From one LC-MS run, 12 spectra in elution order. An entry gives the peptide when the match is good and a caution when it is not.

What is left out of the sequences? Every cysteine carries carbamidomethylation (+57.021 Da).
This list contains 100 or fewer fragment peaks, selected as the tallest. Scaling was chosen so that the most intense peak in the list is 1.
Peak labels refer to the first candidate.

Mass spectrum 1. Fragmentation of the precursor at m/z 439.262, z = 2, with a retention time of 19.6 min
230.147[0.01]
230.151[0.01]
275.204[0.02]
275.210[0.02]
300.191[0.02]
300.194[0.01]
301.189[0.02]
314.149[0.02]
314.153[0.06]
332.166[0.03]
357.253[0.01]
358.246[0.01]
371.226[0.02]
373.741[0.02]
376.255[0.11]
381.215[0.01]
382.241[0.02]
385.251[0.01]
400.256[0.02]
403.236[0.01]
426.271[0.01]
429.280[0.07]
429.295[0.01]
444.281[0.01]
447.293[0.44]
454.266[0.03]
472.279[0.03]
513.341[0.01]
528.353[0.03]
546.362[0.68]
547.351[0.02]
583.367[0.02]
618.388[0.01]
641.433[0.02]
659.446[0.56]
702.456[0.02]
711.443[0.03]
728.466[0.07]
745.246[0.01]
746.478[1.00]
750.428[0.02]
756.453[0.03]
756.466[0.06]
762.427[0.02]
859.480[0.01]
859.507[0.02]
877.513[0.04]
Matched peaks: 275.21 (y2) | 376.26 (y3) | 447.29 (y4) | 546.36 (y5) | 659.45 (y6) | 746.48 (y7) | 373.74 (y7^2) | 332.17 (b3) | 358.25 (y3-18) | 429.28 (y4-18) | 528.35 (y5-18) | 641.43 (y6-18) | 728.47 (y7-18) | 314.15 (b3-18) | 877.51 (p) | 230.15 (internal TK) | 300.19 (internal SIV) | 301.19 (internal ATK) | 371.23 (internal SIVA) | 400.26 (internal VATK)
ID: MSIVATKK (99%)
Molecular formula: C38H72N10O11S | Cleavages seen: 6 of 7 | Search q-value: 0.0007 | Neutral mass: 876.509 Da

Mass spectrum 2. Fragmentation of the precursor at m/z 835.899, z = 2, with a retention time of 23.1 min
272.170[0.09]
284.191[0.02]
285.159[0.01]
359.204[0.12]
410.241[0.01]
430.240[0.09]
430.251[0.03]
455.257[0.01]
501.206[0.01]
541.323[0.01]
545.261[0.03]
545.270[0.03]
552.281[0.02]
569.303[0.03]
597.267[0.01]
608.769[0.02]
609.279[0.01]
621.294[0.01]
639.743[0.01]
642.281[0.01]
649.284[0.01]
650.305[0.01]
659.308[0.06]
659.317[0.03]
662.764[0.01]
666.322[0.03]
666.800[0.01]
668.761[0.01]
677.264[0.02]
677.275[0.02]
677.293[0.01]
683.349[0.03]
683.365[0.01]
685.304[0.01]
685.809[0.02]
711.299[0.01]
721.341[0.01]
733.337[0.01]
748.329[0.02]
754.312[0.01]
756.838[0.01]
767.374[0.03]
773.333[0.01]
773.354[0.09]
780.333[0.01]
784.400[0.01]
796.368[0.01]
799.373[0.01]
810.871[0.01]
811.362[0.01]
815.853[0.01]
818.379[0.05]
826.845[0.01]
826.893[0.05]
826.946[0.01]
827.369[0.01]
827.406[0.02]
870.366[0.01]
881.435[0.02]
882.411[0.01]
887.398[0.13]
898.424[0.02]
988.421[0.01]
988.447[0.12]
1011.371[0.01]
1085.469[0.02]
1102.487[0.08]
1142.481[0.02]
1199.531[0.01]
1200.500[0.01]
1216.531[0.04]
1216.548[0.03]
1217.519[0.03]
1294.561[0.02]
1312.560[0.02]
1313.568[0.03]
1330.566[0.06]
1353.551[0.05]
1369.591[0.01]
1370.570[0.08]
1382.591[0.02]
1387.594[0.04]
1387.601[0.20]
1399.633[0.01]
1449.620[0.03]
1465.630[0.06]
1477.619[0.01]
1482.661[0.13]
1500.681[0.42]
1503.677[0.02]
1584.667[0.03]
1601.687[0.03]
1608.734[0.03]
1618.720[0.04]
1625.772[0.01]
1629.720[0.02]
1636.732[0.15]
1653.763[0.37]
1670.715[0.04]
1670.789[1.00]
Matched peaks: 272.17 (y2) | 359.20 (y3) | 430.24 (y4) | 545.27 (y5) | 659.31 (y6) | 773.35 (y7) | 887.40 (y8) | 988.45 (y9) | 1102.49 (y10) | 1216.53 (y11) | 608.77 (y11^2) | 1330.57 (y12) | 1387.59 (y13) | 1500.68 (y14) | 284.19 (b3) | 455.26 (b5) | 569.30 (b6) | 683.35 (b7) | 784.40 (b8) | 898.42 (b9) | 1399.63 (b14) | 642.28 (y6-17) | 870.37 (y8-17) | 1085.47 (y10-17) | 1312.56 (y12-18) | 1313.57 (y12-17) | 1369.59 (y13-18) | 1370.57 (y13-17) | 685.30 (y13-18^2) | 1482.66 (y14-18) | 552.28 (b6-17) | 666.32 (b7-17) | 767.37 (b8-17) | 1294.56 (b13-18) | 1382.59 (b14-17) | 826.89 (p-18^2) | 827.37 (p-17^2) | 1670.79 (p) | 685.81 (y13-18^2 13C)
ID: GIIGNNNTNNNDASPR (99%)
Molecular formula: C65H107N25O27 | Cleavages seen: 13 of 15 | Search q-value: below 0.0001 | Neutral mass: 1669.783 Da

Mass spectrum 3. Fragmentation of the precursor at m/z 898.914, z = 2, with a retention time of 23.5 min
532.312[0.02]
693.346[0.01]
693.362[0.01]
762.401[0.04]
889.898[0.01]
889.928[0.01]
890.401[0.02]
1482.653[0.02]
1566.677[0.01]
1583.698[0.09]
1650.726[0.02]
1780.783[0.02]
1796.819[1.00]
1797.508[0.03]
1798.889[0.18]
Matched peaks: 532.31 (y4) | 762.40 (y6) | 1482.65 (y12) | 1583.70 (y13) | 1650.73 (b14) | 1566.68 (y13-17) | 889.90 (p-18^2) | 890.40 (p-17^2) | 1796.82 (p)
ID: NVTSNCMDITEKQEK (90%)
Molecular formula: C71H121N21O29S2 | Cleavages seen: 5 of 14 | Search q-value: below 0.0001 | Neutral mass: 1795.813 Da

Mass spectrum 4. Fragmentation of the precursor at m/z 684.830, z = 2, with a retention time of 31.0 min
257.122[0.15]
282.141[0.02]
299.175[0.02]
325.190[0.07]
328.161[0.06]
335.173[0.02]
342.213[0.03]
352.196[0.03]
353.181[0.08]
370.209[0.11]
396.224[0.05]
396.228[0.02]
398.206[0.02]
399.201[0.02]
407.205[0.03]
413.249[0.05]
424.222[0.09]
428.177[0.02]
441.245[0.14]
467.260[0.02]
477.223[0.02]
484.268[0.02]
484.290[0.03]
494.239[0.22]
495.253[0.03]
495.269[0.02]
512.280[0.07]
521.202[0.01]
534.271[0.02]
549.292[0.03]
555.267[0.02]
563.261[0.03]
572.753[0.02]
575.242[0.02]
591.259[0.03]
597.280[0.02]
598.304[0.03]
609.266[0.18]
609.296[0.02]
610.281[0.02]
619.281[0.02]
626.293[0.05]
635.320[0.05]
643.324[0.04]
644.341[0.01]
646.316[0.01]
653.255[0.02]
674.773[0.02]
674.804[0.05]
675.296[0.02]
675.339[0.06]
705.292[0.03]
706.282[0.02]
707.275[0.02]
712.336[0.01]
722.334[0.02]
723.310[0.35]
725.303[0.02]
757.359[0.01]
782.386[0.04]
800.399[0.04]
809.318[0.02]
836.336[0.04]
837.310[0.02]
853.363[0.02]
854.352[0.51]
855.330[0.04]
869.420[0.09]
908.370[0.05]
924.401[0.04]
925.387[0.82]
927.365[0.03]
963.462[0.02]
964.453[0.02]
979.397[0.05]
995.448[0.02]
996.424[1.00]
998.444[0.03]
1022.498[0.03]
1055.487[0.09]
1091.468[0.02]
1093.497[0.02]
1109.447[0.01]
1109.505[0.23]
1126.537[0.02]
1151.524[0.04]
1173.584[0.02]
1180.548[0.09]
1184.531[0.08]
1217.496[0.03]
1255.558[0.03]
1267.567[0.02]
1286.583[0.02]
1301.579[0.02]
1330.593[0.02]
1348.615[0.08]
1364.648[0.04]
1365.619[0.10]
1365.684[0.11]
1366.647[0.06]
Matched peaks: 534.27 (y4) | 635.32 (y5) | 782.39 (y6) | 869.42 (y7) | 998.44 (y8) | 1055.49 (y9) | 1184.53 (y10) | 1255.56 (y11) | 1109.45 (b10) | 619.28 (y11-18^2) | 353.18 (b4-18) | 1091.47 (b10-18)
ID: IAEGESFTCNIK (90%)
Molecular formula: C58H93N15O21S | Cleavages seen: 9 of 11 | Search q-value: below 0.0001 | Neutral mass: 1367.645 Da

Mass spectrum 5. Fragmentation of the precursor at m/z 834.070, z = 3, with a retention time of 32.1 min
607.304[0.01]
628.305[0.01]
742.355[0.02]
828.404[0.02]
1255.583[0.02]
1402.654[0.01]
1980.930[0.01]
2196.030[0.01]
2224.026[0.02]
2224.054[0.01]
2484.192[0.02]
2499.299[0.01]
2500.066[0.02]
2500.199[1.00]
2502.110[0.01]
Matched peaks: 1255.58 (y12) | 628.31 (y12^2) | 1402.65 (y13) | 1980.93 (y18) | 2224.05 (y20) | 607.30 (b5) | 2196.03 (b19) | 828.40 (p-17^3) | 2500.20 (p)
ID: YIDKSYIQSFPNQGHTMNASAK (90%)
Molecular formula: C110H166N30O35S | Cleavages seen: 6 of 21 | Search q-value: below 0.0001 | Neutral mass: 2499.188 Da

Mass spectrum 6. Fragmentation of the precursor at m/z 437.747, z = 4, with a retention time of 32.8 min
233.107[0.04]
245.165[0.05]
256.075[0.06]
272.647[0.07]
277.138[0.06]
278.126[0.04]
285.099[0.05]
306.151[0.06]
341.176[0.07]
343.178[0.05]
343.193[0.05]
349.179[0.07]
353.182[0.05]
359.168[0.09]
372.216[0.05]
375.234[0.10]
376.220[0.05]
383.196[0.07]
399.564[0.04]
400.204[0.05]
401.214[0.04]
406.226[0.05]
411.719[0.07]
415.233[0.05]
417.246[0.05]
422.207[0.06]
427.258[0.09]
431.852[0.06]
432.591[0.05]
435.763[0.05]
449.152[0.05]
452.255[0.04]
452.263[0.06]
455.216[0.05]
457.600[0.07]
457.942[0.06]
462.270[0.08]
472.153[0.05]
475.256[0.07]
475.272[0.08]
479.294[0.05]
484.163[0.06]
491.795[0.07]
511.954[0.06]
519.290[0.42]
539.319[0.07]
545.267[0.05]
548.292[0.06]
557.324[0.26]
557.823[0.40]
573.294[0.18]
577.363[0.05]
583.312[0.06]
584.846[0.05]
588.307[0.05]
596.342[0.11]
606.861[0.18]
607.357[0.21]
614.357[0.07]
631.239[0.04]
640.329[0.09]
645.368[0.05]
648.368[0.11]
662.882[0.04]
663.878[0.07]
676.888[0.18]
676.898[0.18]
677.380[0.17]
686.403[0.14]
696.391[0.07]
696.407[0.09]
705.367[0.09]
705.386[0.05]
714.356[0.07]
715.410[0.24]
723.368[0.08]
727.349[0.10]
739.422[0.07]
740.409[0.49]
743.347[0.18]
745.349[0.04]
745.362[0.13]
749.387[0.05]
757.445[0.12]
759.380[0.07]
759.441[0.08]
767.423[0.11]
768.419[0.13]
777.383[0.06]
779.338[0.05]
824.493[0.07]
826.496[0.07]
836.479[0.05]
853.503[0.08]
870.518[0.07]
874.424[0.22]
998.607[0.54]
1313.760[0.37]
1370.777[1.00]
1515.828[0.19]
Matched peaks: 870.52 (y7) | 435.76 (y7^2) | 998.61 (y8) | 557.32 (y9^2) | 606.86 (y10^2) | 1313.76 (y11) | 1370.78 (y12) | 457.60 (y12^3) | 767.42 (y13^2) | 511.95 (y13^3) | 739.42 (y6-18) | 740.41 (y6-17) | 853.50 (y7-17) | 676.89 (y12-18^2) | 677.38 (y12-17^2) | 1515.83 (y13-18) | 607.36 (y10^2 13C)
ID: LTYGTVDKLPIRTDR (99%)
Molecular formula: C77H130N22O24 | Cleavages seen: 7 of 14 | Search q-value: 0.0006 | Neutral mass: 1746.959 Da

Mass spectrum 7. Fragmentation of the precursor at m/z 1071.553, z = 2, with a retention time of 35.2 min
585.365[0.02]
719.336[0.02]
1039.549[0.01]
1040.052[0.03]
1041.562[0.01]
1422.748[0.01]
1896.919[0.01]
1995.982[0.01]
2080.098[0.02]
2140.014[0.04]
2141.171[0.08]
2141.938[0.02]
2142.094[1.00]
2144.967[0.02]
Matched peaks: 585.37 (y5) | 1041.56 (y9) | 719.34 (b7) | 1896.92 (b18) | 1995.98 (b19) | 1039.55 (p-64^2) | 2142.09 (p) | 1040.05 (p-64^2 13C)
ID: TGQM(ox)ATIPIGDEGRNPIEVK (90%)
Molecular formula: C90H152N26O32S | Cleavages seen: 5 of 19 | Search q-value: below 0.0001 | Neutral mass: 2141.091 Da

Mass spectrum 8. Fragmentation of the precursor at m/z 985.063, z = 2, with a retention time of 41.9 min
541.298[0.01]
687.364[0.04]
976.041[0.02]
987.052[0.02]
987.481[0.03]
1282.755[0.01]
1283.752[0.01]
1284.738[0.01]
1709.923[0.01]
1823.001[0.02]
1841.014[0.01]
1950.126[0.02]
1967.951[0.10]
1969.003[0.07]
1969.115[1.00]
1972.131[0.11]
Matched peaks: 1282.76 (y12) | 1841.01 (y17) | 687.36 (b6) | 1709.92 (b16) | 1823.00 (b17) | 541.30 (b5-18) | 1969.12 (p) | 1283.75 (y12 13C)
ID: KTEVTQPSIFIHSVAALK (60%); else other (40%)
Neutral mass: 1968.111 Da

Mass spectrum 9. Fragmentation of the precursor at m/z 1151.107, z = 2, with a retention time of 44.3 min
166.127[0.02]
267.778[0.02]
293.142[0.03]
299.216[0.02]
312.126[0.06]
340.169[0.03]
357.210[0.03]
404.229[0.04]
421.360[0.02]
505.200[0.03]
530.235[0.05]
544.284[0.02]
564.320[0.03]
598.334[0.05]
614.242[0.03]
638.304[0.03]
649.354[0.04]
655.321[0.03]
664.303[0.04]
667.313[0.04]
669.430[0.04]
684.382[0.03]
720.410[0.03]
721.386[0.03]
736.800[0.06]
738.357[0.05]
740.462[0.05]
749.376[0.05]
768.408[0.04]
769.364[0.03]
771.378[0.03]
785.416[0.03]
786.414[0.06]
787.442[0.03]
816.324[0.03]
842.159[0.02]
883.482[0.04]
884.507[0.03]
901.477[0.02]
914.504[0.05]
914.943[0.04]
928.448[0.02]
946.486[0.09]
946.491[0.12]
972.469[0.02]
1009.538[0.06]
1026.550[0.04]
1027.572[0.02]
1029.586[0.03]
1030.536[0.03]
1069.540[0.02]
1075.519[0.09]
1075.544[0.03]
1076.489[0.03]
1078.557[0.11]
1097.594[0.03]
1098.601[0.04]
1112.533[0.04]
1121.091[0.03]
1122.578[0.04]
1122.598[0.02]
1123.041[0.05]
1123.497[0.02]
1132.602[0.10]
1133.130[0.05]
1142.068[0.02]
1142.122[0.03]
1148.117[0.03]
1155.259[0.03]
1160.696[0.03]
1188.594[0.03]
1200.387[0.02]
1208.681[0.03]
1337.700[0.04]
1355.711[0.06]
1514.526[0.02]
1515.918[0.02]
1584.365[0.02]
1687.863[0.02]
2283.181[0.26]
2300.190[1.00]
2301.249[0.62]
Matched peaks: 649.35 (y6) | 946.49 (y9) | 1075.52 (y10) | 1188.59 (y11) | 1030.54 (y21^2) | 785.42 (b8) | 1026.55 (b11) | 1355.71 (b14) | 357.21 (y3-17) | 721.39 (y14-18^2) | 1078.56 (y22-17^2) | 1009.54 (b11-17) | 1208.68 (b13-18) | 1337.70 (b14-18)
ID: QISTAGNIGALSIEPEASSTNLK (90%)
Molecular formula: C97H165N27O37 | Cleavages seen: 7 of 22 | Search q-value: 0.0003 | Neutral mass: 2300.199 Da

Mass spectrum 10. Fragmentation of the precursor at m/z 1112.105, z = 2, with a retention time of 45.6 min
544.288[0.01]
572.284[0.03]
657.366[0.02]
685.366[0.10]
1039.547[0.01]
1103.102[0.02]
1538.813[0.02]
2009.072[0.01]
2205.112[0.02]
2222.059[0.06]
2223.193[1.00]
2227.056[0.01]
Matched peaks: 1538.81 (y16) | 2009.07 (y20) | 572.28 (b5) | 685.37 (b6) | 544.29 (a5) | 1103.10 (p-18^2) | 2223.19 (p)
ID: TLYGHIPLASGHGAVVGFDLAK (60%); else other (40%)
Neutral mass: 2222.195 Da

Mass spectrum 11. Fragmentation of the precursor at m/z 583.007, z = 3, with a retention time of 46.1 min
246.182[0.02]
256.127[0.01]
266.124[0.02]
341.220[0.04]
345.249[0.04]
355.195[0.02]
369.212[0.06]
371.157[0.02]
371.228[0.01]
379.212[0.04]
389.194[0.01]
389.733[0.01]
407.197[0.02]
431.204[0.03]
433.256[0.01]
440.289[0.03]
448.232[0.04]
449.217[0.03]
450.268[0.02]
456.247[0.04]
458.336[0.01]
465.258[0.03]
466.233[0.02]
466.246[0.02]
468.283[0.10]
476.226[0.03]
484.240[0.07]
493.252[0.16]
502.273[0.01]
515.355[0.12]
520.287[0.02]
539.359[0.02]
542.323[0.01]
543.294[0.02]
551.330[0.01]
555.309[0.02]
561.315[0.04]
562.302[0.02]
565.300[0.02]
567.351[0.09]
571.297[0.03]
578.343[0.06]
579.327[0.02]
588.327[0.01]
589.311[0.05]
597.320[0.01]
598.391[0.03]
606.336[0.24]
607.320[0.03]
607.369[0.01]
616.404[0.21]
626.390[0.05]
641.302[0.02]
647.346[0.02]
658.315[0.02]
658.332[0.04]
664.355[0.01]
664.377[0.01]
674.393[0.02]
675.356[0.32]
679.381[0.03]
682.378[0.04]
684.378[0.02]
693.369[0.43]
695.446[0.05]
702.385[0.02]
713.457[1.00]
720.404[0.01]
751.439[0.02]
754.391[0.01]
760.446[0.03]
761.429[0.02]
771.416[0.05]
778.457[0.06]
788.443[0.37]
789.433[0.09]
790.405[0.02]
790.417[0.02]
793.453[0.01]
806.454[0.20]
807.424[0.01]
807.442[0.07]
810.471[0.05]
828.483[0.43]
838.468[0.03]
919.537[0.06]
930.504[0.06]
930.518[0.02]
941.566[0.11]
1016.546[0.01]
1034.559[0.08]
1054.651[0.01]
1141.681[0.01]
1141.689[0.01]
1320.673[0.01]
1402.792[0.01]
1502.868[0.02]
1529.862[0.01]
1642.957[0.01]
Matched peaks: 246.18 (y2) | 345.25 (y3) | 458.34 (y4) | 515.36 (y5) | 616.40 (y6) | 713.46 (y7) | 828.48 (y8) | 941.57 (y9) | 1054.65 (y10) | 1141.68 (y11) | 760.45 (y14^2) | 493.25 (b4) | 606.34 (b5) | 693.37 (b6) | 806.45 (b7) | 919.54 (b8) | 1034.56 (b9) | 598.39 (y6-18) | 695.45 (y7-18) | 810.47 (y8-18) | 1502.87 (y14-17) | 751.44 (y14-18^2) | 476.23 (b4-17) | 588.33 (b5-18) | 589.31 (b5-17) | 675.36 (b6-18) | 788.44 (b7-18) | 789.43 (b7-17) | 1016.55 (b9-18) | 465.26 (a4) | 578.34 (a5) | 778.46 (a7) | 266.12 (internal QH) | 369.21 (internal PTGI) | 371.16 (internal DPTG) | 371.23 (internal TGIV) | 379.21 (internal IQH) | 468.28 (internal PTGIV) | 567.35 (internal PTGIVV)
ID: NIQHISIIDPTGIVVK (90%); else NIQHLSIIDPTGIVVK (5%)
Mass alone cannot separate the I and L versions.
Molecular formula: C79H135N21O23 | Cleavages seen: 12 of 15 | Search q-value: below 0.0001 | Neutral mass: 1745.999 Da

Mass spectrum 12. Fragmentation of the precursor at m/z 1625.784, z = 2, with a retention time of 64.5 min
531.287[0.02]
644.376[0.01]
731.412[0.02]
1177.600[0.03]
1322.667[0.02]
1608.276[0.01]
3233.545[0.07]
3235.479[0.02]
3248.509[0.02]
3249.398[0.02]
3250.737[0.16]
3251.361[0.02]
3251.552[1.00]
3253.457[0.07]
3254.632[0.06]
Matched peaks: 531.29 (y4) | 644.38 (y5) | 731.41 (y6)
ID: VQTALQSMLNGFYDSGTNFPANYSIDIQR (60%); else other (40%)
Neutral mass: 3249.553 Da

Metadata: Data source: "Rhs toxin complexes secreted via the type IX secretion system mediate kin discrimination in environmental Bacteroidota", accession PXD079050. Sample species: Chryseobacterium nematophagum. Conditions of this sample: material: culture supernatant (secreted proteins); genotype: wild type; time: overnight culture; extract: TCA precipitation. Protein cleavage by trypsin. Spectrometer: timsTOF HT.